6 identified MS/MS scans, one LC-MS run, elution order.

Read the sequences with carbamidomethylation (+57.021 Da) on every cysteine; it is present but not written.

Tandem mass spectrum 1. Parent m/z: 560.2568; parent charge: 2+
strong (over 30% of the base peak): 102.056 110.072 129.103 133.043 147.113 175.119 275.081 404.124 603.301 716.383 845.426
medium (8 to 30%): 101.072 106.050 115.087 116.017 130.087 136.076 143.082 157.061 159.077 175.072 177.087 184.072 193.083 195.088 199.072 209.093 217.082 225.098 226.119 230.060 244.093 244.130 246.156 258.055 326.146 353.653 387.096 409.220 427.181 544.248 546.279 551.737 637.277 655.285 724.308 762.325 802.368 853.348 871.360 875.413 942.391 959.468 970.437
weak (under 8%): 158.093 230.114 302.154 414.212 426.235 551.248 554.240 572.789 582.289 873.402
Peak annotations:
- 603.301: y5
- 716.383: y6
- 133.043: a1
- 404.124: b3
- 275.081: b2
- 175.119: y1
- 845.426: y7
- 110.072: immonium H
- 102.056: immonium E
- 409.220: y3
- 546.279: y4
- 551.737: parent-NH3++
- 136.076: immonium Y
- 258.055: b2-NH3
- 244.093: internal-NE
- 387.096: b3-NH3
- 246.156: y2
- 959.468: y8
- 195.088: internal-GH
- 414.212: y7-H2O++
- 551.248: parent-H2O++
- 302.154: y5++
- 158.093: y1-NH3
Match: CNEIGHYAR - 0.99
Intensity explained: 49% | Bond coverage: 8 of 8 | Measured neutral mass: 1118.499 Da

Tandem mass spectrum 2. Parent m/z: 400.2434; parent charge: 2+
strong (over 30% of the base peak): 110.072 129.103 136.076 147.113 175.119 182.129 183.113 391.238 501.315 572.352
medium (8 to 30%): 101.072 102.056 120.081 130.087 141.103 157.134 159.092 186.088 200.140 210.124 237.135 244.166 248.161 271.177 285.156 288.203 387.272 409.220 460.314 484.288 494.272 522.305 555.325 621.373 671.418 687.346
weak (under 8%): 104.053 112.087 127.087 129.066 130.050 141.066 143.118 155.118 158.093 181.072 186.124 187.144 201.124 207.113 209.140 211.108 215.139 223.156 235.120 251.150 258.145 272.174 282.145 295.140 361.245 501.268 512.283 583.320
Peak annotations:
- 572.352: y5
- 175.119: y1
- 391.238: parent-H2O++
- 501.315: y4
- 200.140: a2
- 387.272: y3
- 288.203: y2
- 210.124: b2-H2O
- 101.072: a1
- 555.325: y5-NH3
- 484.288: y4-NH3
- 671.418: y6
- 271.177: a3
- 494.272: b5-H2O
- 285.156: internal-VAN
- 158.093: y1-NH3
- 282.145: b3-NH3
- 211.108: b2-NH3
- 512.283: b5
- 112.087: immonium R-NH3
Match: QVANVLR - 0.99
Intensity explained: 41% | Bond coverage: 6 of 6 | Measured neutral mass: 798.472 Da

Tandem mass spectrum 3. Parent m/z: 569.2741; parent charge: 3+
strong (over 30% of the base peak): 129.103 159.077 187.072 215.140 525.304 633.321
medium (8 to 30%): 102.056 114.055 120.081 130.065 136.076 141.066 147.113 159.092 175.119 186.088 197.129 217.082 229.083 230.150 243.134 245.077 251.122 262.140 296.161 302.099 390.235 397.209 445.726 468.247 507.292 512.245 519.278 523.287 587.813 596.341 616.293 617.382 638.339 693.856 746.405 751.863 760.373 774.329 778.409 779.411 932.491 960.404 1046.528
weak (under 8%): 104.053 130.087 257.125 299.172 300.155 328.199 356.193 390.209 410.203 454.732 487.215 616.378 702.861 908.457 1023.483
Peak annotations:
- 159.077: a2
- 129.103: y1-H2O
- 633.321: y5
- 187.072: b2
- 760.373: y12++
- 159.092: immonium W
- 245.077: internal-DE
- 1046.528: y8
- 746.405: y6
- 147.113: y1
- 262.140: y2
- 774.329: b7
- 638.339: y10++
- 102.056: immonium E
- 751.863: y12-NH3++
- 302.099: b3
- 230.150: internal-TK
- 960.404: b8
- 390.235: y3
- 616.293: y5-NH3
- 693.856: y11-H2O++
- 932.491: y7
- 519.278: y4
- 587.813: y9++
- 217.082: internal-DE-CO
- 487.215: internal-NEKD
- 130.087: y1-NH3
- 702.861: y11++
Match: DADETKNWINEKDK - 0.99
Intensity explained: 56% | Bond coverage: 12 of 13 | Measured neutral mass: 1704.800 Da

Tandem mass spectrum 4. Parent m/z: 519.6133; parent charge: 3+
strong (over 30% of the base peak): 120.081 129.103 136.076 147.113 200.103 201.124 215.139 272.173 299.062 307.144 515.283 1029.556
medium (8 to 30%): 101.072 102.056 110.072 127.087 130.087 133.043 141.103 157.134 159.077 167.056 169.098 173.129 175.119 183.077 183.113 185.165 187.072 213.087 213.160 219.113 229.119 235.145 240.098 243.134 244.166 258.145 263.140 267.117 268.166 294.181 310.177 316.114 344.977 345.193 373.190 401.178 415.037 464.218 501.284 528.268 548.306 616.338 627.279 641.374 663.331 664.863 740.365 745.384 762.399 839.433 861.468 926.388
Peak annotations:
- 129.103: y1-H2O
- 147.113: y1
- 1029.556: y10
- 215.139: a2
- 515.283: y10++
- 130.087: y1-NH3
- 663.331: y6
- 762.399: y7
- 316.114: internal-EDA
- 548.306: y5
- 373.190: y7-NH3++
- 102.056: immonium E
- 243.134: b2
- 528.268: b5
- 861.468: y8
- 268.166: internal-AVP
Match: IEDAVPAVVDGESKK - 0.99
Intensity explained: 31% | Bond coverage: 7 of 14 | Measured neutral mass: 1555.818 Da
Likely interfering peptide: AQVLYMADK, charge 2, m/z 519.77; its peaks: b2 200.103, y4 464.218, y5 627.279, y6 740.365, y7 839.433

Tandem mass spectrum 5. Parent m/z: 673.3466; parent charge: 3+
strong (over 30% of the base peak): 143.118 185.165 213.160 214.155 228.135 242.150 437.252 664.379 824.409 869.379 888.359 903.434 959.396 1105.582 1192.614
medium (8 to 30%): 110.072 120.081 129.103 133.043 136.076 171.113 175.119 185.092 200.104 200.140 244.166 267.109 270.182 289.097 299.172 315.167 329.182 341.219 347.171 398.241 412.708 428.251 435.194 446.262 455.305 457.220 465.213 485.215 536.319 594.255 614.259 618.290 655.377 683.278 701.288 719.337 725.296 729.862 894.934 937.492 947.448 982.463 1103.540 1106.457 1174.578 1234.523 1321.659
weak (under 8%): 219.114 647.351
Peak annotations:
- 185.165: a2
- 824.409: y6
- 903.434: y15++
- 1192.614: y10
- 1105.582: y9
- 664.379: y5
- 213.160: b2
- 437.252: y3
- 536.319: y4
- 175.119: y1
- 701.288: internal-PSYHES
- 1321.659: y11
- 614.259: internal-PSYHE
- 136.076: immonium Y
- 133.043: immonium C(cam)
- 110.072: immonium H
- 937.492: y7
- 729.862: y12++
- 485.215: internal-PSYH
- 412.708: y6++
- 457.220: b8++
- 647.351: y5-NH3
Match: VLPSYHESPALCQVYVR - 0.99
Intensity explained: 44% | Bond coverage: 11 of 16 | Measured neutral mass: 2017.018 Da
Likely interfering peptide: IGAFAYMECSAK, charge 2, m/z 674.31; its peaks: b2 171.113, b3 242.150, y4 465.213, y5 594.255, y6 725.296, y7 888.359, y8 959.396, y11 1234.523

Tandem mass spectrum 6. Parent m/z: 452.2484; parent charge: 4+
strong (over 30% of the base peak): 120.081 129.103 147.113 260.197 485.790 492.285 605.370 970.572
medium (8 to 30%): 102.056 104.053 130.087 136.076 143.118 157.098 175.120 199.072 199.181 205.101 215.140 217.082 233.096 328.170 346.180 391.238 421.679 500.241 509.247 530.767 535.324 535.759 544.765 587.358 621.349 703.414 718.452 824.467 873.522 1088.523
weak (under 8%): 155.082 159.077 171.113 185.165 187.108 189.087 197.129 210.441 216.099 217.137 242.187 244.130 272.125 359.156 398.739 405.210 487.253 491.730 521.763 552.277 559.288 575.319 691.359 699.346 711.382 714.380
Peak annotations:
- 492.285: y4
- 129.103: y1-H2O
- 605.370: y5
- 147.113: y1
- 260.197: y2
- 500.241: b10-H2O++
- 130.087: y1-NH3
- 391.238: y3
- 102.056: immonium E
- 509.247: b10++
- 544.765: b11++
- 718.452: y6
- 328.170: internal-LTM-H2O
- 104.053: immonium M
- 346.180: internal-LTM
- 535.759: b11-H2O++
- 1088.523: b11
- 587.358: y5-H2O
- 244.130: b2
- 359.156: b3
- 714.380: b7
- 487.253: b4
- 242.187: y2-H2O
- 216.099: internal-GAS
Match: KDDKVGASESALLTMLK - 0.99
Intensity explained: 48% | Bond coverage: 11 of 16 | Measured neutral mass: 1804.964 Da
Likely interfering peptide: VGDIPGIKEWIK, charge 3, m/z 452.26; its peaks: b2 157.098, b3 272.125, y4 575.319, y5 703.414, y7 873.522, y8 970.572

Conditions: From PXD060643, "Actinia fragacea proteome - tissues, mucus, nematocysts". organism=Actinia fragacea. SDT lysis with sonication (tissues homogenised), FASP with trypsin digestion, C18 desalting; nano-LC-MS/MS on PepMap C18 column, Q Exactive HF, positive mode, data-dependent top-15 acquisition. The sample: extract: SDT buffer protein extract, trypsin digest. Protease for the digest: trypsin. MS/MS on Q Exactive HF, fragmentation by HCD.